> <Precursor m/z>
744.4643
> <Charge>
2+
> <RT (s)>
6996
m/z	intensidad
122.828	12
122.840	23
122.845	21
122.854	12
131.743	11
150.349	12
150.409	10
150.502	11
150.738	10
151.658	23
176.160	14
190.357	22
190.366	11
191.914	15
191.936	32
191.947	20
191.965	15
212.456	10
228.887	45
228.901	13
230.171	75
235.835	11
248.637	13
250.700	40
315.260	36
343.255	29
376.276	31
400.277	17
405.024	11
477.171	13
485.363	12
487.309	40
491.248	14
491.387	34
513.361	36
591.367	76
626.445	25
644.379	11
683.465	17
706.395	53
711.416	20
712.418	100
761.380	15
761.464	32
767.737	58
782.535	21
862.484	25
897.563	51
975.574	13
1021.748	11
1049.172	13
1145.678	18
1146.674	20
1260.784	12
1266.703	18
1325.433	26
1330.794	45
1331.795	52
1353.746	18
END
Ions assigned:
  230.171 tag ion
  315.260 a1
  343.255 b1
  376.276 y1
  400.277 b2
  485.363 a3
  513.361 b3
  591.367 y4
  626.445 b4
  683.465 b5
  706.395 y5
  782.535 b6
  862.484 y7
  897.563 b7
  975.574 y8
  1145.678 y10
  1146.674 y10 13C
Proposed sequence: [+229.1629]-IGLIGVN[+0.9840]GTGK[+229.1629]
Match confidence: very strong
Alternatives: -
Chemical formula: C61[13C]8H120N14[15N]2O19; Precursor error: +1.1 ppm; Backbone bonds with an ion: 8 of 10; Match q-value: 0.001; Neutral mass: 1486.914 Da; Order not fixed by the main ion series: G8-G10

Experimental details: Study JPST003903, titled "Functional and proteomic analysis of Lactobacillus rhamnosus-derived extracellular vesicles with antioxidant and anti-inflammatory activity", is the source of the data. Species of origin: Lacticaseibacillus rhamnosus. Sample details: strain: BS-Pro-8 (KCTC 15876BP); material: bacterial vesicles (extracellular vesicles and cell-derived vesicles, pooled); method: TMT 6-plex, nano-LC C18, Orbitrap Exploris 480; tmt channels: extracellular vesicles and cell-derived vesicles. The peptides result from digestion with trypsin. Note that fragmentation was by HCD.